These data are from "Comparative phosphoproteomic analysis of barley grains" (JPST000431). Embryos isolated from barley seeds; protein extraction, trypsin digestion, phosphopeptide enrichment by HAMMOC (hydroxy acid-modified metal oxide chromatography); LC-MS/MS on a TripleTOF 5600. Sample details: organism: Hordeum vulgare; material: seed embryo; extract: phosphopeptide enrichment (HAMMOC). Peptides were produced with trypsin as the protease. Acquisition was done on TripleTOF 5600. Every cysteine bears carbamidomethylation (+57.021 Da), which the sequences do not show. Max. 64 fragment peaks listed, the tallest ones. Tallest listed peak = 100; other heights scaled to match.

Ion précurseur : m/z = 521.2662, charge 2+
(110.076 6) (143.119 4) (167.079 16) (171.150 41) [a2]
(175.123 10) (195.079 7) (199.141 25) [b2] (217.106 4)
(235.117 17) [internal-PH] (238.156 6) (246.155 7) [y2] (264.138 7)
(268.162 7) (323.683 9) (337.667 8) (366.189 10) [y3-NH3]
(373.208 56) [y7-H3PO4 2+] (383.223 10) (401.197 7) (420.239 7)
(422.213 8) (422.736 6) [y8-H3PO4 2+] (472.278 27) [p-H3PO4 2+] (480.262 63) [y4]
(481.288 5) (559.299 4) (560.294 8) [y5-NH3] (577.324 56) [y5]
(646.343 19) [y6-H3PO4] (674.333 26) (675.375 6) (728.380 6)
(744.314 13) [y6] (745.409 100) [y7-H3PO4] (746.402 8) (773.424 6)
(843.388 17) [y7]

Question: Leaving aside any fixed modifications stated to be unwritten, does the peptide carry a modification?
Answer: Yes, the peptide bears phosphorylation on S4.

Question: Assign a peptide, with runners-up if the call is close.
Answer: VVVS[Phospho]PPHAR
Est. probability: 0.99